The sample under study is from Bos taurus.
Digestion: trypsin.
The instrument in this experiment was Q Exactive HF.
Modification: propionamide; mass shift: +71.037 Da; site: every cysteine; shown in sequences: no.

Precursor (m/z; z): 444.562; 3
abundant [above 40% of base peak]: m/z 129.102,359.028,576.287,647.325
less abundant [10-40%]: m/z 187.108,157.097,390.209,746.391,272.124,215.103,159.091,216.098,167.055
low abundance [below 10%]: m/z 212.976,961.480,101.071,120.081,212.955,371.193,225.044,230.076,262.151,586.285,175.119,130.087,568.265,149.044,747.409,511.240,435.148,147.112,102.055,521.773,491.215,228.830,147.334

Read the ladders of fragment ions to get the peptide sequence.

The precursor ion at m/z 444.562 carries charge 3+, so its neutral mass is 1330.664 Da.

From the C-terminus, the y series, with water plus one proton (19.018) as its origin:
y1 175.119: +156.101 = R
y2 262.151: +87.032 = S
y3 390.209: +128.058 = Q
y4 576.287: +186.078 = W
y5 647.325: +71.038 = A
y6 746.391: +99.066 = V
y8 961.480: +215.089 = a gap that fits N + T, or Q + S (order open)
MH+ minus the last y ion: 370.19 = an unread stretch

The b ions, taken from the N-terminus, build up from a proton (1.007):
b 157.097: +156.090 = a gap that fits R, or G + V (order open)
b 272.124: +115.027 = D
b 371.193: +99.069 = V
b 586.285: +215.092 = a gap that fits N + T, or Q + S (order open)

From these steps alone: [gap 156.090]DV[gap 215.092]VAWQSR.

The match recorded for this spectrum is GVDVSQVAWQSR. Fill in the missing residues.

Gap 156.090 -> GV (156.090)
Gap 215.092 -> SQ (215.091)
Total: 1330.663 Da calculated, 1330.664 Da from the precursor.

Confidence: confident, 99%
Matched peaks: 101.071: immonium Q, 129.102: a2, 157.097: b2, 159.091: immonium W, 175.119: y1, 187.108: int(VS), 215.103: int(VD), 216.098: int(SQ), 262.151: y2, 272.124: b3, 371.193: b4, 390.209: y3, 521.773: y9-H2O^2+, 568.265: b6-H2O, 576.287: y4, 586.285: b6, 647.325: y5, 746.391: y6, 961.480: y8